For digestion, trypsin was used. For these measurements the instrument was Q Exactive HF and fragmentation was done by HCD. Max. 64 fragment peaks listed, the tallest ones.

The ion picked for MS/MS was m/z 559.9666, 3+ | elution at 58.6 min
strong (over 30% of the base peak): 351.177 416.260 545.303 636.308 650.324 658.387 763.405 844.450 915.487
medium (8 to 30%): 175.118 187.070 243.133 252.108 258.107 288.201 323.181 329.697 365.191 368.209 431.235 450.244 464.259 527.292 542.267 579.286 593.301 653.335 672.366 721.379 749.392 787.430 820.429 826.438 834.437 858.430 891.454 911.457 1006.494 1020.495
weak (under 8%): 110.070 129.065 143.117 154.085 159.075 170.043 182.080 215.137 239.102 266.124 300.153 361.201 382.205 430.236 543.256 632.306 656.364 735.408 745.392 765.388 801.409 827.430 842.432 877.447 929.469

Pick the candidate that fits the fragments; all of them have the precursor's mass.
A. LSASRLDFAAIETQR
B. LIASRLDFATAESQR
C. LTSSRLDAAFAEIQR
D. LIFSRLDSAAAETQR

(C)

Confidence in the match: 0.98
Fragment annotation: 159.075 int. DA-CO | 175.118 y1+ | 187.070 int. DA | 215.137 b2+ | 243.133 int. EI | 258.107 int. DAA | 300.153 int. LDA | 329.697 b6++ | 382.205 y6++ | 416.260 y3+ | 527.292 b5-H2O+ | 545.303 b5+ | 658.387 b6+ | 745.392 y6-H2O+ | 763.405 y6+ | 826.438 b8-H2O+ | 827.430 b8-NH3+ | 834.437 y7+ | 844.450 b8+ | 915.487 b9+ | 1020.495 y9+